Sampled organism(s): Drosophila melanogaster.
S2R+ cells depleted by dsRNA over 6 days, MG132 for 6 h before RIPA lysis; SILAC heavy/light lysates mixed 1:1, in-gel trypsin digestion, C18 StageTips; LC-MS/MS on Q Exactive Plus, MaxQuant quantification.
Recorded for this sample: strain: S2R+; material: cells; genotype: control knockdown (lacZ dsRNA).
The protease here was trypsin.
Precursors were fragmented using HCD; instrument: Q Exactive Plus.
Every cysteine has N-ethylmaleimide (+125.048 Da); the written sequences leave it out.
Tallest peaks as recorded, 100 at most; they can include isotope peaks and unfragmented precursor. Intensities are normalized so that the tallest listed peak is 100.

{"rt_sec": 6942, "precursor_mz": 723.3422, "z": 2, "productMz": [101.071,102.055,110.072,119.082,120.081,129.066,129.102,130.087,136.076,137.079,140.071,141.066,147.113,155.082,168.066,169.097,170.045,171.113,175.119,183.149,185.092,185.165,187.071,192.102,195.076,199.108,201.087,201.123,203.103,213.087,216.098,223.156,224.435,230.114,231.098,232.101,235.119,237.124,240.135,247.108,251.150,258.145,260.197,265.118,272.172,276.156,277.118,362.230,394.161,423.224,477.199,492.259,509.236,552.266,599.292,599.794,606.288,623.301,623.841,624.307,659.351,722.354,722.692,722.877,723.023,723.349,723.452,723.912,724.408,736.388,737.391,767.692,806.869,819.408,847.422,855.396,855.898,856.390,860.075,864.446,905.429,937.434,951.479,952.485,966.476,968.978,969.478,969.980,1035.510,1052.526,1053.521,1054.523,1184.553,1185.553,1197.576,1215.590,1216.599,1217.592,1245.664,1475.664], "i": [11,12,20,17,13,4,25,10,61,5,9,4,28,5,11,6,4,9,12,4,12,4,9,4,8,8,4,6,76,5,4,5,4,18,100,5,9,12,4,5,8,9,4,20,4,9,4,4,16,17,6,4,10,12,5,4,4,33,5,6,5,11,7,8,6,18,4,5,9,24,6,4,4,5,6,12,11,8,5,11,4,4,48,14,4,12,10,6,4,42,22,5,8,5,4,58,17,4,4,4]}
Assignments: 147.11 = y1; 276.16 = y2; 423.22 = y3; 552.27 = y4; 623.30 = y5; 736.39 = y6; 864.45 = y7; 951.48 = y8; 1052.53 = y9; 1215.59 = y10; 231.10 = b2; 394.16 = b3; 129.10 = y1-H2O; 130.09 = y1-NH3; 258.15 = y2-H2O; 847.42 = y7-NH3; 1035.51 = y9-NH3; 1197.58 = y10-H2O; 599.29 = y10-H2O²⁺; 213.09 = b2-H2O; 477.20 = b4-H2O; 203.10 = a2; 723.35 = parent²⁺; 201.09 = internal AE; 216.10 = internal SQ; 237.12 = internal YT-CO; 247.11 = internal YT-H2O; 265.12 = internal YT; 277.12 = internal EF; 101.07 = imm(Q); 102.06 = imm(E); 120.08 = imm(F); 136.08 = imm(Y); 137.08 = imm(Y) iso1; 232.10 = b2 iso1; 599.79 = y10-H2O²⁺ iso1; 624.31 = y5 iso1; 737.39 = y6 iso1; 952.49 = y8 iso1; 1053.52 = y9 iso1; 1054.52 = y9 iso2; 1216.60 = y10 iso1; 1217.59 = y10 iso2
Match: TEYTSQIAEFEK (confident)
Theoretical neutral mass: 1444.6722 Da
Precursor mass error: -1.6 ppm
Matched intensity: 67%
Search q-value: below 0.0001
Neutral mass: 1444.670 Da
Stretches of unproven order: T1-E2